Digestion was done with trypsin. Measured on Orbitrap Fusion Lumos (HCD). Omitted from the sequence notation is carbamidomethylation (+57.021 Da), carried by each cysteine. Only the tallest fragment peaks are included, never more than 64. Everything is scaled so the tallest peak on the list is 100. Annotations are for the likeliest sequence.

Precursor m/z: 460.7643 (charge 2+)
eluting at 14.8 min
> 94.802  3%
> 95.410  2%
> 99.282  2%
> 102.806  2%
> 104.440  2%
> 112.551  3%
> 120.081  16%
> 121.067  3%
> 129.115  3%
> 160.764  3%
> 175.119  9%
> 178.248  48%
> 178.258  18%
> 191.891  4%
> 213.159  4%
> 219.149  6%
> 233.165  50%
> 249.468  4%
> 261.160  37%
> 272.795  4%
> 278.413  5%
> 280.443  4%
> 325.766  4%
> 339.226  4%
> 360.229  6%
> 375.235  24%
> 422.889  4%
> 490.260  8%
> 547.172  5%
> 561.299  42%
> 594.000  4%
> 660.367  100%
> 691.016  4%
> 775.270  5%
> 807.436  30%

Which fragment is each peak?
175.119 (y1+); 561.299 (y4+); 660.367 (y5+); 807.436 (y6+); 261.160 (b2+); 360.229 (b3+); 233.165 (a2+); 120.081 (Imm-F); 129.115 (Imm-R)

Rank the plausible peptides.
{"LFVEKER": "probable, 90%"}

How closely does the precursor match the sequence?
Theory gives m/z 460.7636; the error is then +1.4 ppm.

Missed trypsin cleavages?
Missed after K5; count 1.